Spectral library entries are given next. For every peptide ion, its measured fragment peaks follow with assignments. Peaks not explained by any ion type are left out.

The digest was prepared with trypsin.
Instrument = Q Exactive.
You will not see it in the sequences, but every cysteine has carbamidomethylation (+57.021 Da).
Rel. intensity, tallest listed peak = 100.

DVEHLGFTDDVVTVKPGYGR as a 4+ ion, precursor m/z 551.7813
175.118 (10) "y1", 187.106 (43) "a2", 215.101 (5) "b2", 332.107 (9) "int TDD",
339.187 (6) "y6 2+", 344.142 (6) "b3", 380.189 (7) "int EHL", 452.221 (7) "y4",
481.198 (13) "b4", 549.274 (100) "y5", 566.287 (6) "a5", 594.282 (9) "b5",
651.303 (12) "b6", 677.368 (19) "y6", 770.378 (6) "a7", 776.436 (7) "y7",
798.376 (8) "b7", 1111.469 (3) "b10-H2O", 1129.475 (11) "b10"
Match probability: 99%

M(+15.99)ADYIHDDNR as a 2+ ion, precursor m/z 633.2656
158.091 (8) "y1-NH3", 175.118 (16) "y1", 251.150 (11) "int IH", 289.161 (100) "y2",
316.095 (18) "b3-H2O", 334.104 (45) "b3", 404.188 (15) "y3", 519.213 (36) "y4",
656.275 (89) "y5", 769.352 (42) "y6"
Match probability: 99%

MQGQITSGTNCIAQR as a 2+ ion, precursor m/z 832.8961
175.118 (16) "y1", 186.086 (22) "int QG", 243.079 (5) "b2-NH3", 260.105 (42) "b2",
303.175 (8) "y2", 314.144 (20) "int QGQ", 317.125 (21) "b3", 374.213 (18) "y3",
417.187 (5) "a4", 445.185 (24) "b4", 761.370 (5) "y6", 919.434 (29) "y8",
1006.464 (45) "y9", 1107.517 (100) "y10", 1220.596 (41) "y11", 1348.669 (6) "y12",
1405.685 (34) "y13"
Match probability: 99%

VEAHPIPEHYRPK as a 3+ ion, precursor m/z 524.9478
201.123 (51) "a2", 226.153 (9) "y2-H2O", 229.118 (46) "b2", 244.166 (10) "y2",
320.134 (8) "int EAH-H2O", 338.144 (13) "int EAH", 350.698 (27) "y5 2+", 364.159 (9) "int PEH",
409.217 (35) "a4", 437.212 (33) "b4", 463.745 (50) "y7 2+", 563.328 (39) "y4",
637.349 (12) "y10 2+", 700.389 (39) "y5", 829.429 (11) "y6", 926.483 (100) "y7",
1136.615 (45) "y9"
Match probability: 99%